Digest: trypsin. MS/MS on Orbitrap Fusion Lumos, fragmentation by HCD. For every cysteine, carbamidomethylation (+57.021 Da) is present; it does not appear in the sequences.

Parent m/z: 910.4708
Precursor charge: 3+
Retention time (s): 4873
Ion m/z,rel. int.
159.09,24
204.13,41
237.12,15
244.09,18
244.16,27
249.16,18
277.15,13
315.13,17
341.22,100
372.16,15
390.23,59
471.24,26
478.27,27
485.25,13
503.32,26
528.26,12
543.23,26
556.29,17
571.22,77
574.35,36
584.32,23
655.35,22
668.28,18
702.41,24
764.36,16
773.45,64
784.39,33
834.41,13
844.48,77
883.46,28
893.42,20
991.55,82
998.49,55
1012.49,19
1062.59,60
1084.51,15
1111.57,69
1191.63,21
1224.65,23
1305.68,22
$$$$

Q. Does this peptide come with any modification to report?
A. Negative.

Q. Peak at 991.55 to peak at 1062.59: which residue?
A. The two peaks differ by 71.04; this matches alanine (A), residue mass 71.04.

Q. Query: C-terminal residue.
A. Residue: lysine (K).

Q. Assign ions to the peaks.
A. 159.09 = imm(W) | 204.13 = y2 | 244.09 = internal-NE | 315.13 = internal-EAN | 372.16 = internal-GWQ | 390.23 = y4 | 471.24 = b4 | 485.25 = internal-GWQL | 503.32 = y5 | 574.35 = y6 | 584.32 = b5 | 655.35 = b6 | 702.41 = y7 | 773.45 = y8 | 784.39 = b7 | 844.48 = y9 | 883.46 = b8 | 991.55 = y10 | 998.49 = b9 | 1062.59 = y11 | 1111.57 = b10 | 1191.63 = y12 | 1224.65 = b11 | 1305.68 = y13

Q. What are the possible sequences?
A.
1. VGWQLAEVDLIEANEAFAAQALSVGK (99%)

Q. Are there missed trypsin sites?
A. No missed cleavages.

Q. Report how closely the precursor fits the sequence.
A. Error -6.1 ppm vs. calculated m/z 910.4763.

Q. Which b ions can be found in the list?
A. b4, b5, b6, b7, b8, b9, b10 and b11.